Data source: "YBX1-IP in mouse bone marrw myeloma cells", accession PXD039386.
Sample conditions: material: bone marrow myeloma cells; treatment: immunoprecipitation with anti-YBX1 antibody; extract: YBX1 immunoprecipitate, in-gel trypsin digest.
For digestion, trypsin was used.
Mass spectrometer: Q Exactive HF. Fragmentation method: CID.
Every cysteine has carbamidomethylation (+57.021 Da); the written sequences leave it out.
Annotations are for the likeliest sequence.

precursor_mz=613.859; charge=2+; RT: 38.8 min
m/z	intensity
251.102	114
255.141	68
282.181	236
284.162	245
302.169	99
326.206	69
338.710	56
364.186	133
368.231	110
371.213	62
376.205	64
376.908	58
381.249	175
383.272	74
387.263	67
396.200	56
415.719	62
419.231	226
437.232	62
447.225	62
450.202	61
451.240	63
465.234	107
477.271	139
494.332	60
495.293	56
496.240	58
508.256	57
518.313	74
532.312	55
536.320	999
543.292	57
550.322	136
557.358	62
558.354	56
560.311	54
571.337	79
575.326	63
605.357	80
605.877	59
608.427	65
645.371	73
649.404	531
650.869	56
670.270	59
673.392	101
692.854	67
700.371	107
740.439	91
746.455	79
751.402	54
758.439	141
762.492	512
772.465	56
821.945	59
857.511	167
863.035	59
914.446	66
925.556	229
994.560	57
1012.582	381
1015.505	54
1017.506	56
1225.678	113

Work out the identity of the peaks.
255.141 y2; 368.231 y3; 536.320 y5; 649.404 y6; 762.492 y7; 925.556 y8; 1012.582 y9; 302.169 b3; 465.234 b4; 994.560 y9-H2O; 284.162 b3-H2O; 447.225 b4-H2O; 560.311 b5-H2O; 673.392 b6-H2O; 605.357 prec-NH3^2+; 251.102 SY internal; 282.181 LPA internal; 364.186 LSY internal; 381.249 PAIV internal; 477.271 LSYL internal

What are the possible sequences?
1. TLSYLLPAIVH	0.99

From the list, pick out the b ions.
b3 and b4.